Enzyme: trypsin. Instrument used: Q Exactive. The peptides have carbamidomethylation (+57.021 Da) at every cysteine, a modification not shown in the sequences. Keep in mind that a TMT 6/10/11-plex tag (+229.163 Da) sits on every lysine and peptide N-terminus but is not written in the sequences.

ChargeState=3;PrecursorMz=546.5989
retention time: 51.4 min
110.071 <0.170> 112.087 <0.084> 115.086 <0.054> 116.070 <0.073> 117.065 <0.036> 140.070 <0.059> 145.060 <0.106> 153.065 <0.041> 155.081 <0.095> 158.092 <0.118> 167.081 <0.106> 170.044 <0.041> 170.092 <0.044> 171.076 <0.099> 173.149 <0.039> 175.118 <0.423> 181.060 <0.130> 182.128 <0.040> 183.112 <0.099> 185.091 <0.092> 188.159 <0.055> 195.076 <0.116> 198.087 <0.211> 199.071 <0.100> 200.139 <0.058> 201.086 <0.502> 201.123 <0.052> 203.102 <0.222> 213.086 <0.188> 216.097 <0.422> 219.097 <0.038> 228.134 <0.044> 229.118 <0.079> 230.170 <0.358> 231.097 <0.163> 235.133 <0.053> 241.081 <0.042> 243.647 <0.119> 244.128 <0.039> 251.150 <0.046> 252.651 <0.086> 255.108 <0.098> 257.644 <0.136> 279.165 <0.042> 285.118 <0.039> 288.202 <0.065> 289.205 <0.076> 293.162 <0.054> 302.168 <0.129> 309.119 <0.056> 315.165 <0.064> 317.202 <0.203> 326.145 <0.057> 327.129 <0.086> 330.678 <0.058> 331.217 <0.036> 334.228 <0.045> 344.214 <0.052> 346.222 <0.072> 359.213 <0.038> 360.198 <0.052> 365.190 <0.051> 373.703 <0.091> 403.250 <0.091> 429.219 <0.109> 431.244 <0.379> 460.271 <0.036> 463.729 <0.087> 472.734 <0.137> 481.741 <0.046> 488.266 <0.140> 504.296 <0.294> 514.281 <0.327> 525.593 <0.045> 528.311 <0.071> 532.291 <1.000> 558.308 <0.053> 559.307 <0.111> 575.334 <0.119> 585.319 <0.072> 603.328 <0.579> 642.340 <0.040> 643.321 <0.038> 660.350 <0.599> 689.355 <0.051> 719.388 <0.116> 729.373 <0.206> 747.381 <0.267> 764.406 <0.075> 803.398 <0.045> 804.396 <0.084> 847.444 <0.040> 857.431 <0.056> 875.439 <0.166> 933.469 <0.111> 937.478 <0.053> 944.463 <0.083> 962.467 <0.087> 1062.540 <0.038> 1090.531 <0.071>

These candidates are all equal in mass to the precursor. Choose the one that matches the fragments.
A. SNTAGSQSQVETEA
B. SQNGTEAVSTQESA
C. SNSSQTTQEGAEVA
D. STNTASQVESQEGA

Answer: A
Totals of matched b and y ions: 10 for A, 2 for B, 2 for C and 2 for D.

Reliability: very strong
Matched peaks: 117.065 [int. GS-CO] | 145.060 [int. GS] | 198.087 [int. NT-H2O] | 200.139 [int. QV-CO] | 201.086 [y2-H2O] | 201.123 [int. VE-CO] | 203.102 [int. ET-CO] | 213.086 [int. ET-H2O] | 216.097 [int. NT] | 219.097 [y2] | 228.134 [int. QV] | 229.118 [int. VE] | 230.170 [whole tag] | 231.097 [int. ET] | 289.205 [a1] | 315.165 [int. SQV] | 317.202 [b1] | 403.250 [a2] | 431.244 [b2] | 504.296 [a3] | 514.281 [b3-H2O] | 532.291 [b3] | 575.334 [a4] | 585.319 [b4-H2O] | 603.328 [b4] | 642.340 [b5-H2O] | 643.321 [b5-NH3] | 660.350 [b5] | 719.388 [a6] | 729.373 [b6-H2O] | 747.381 [b6] | 847.444 [a7] | 857.431 [b7-H2O] | 875.439 [b7] | 944.463 [b8-H2O] | 962.467 [b8] | 1062.540 [a9] | 1090.531 [b9]